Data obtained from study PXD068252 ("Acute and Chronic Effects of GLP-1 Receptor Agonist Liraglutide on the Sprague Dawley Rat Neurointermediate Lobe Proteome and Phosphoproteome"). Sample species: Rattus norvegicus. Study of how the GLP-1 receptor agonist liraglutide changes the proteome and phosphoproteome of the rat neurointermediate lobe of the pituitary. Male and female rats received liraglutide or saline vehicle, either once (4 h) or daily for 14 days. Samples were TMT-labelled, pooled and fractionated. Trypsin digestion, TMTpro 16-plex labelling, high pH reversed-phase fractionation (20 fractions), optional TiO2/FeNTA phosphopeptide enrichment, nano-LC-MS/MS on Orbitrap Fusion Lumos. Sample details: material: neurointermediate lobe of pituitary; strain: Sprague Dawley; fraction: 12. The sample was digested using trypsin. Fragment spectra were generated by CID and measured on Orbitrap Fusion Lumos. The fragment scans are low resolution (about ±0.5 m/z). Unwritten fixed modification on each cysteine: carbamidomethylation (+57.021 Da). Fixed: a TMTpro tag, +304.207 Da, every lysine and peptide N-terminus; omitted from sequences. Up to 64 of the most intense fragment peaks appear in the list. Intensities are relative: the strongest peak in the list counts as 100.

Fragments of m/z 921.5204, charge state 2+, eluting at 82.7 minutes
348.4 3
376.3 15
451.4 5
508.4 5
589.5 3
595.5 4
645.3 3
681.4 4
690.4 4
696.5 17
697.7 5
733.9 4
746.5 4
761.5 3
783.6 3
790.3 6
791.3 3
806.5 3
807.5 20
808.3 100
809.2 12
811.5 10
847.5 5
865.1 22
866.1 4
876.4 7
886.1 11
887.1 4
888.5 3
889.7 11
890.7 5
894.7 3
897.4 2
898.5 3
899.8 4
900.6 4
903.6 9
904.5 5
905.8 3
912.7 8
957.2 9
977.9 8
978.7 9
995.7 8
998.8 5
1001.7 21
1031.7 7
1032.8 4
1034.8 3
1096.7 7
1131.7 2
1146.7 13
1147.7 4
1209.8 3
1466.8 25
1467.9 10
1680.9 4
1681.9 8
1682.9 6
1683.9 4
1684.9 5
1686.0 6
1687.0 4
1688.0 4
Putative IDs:
1. APCLTALDTSGK	99%
Molecular formula: C67[13C]14H138N16[15N]4O25S | Theoretical neutral mass: 1841.0214 Da | Mass error: +2.6 ppm | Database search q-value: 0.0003 | Organism: Rattus norvegicus | Order not shown by the fragments: P2-C3, A6-L7
What each peak is:
451.4 → y1
508.4 → y2
595.5 → y3
696.5 → y4
811.5 → y5
995.7 → y7
1096.7 → y8
1209.8 → y9
1466.8 → y11
376.3 → b1
746.5 → b4
847.5 → b5
1031.7 → b7
1146.7 → b8
978.7 → y7-NH3
348.4 → a1
912.7 → parent-H2O²⁺
697.7 → y4 13C
1032.8 → b7 13C
1147.7 → b8 13C
1467.9 → y11 13C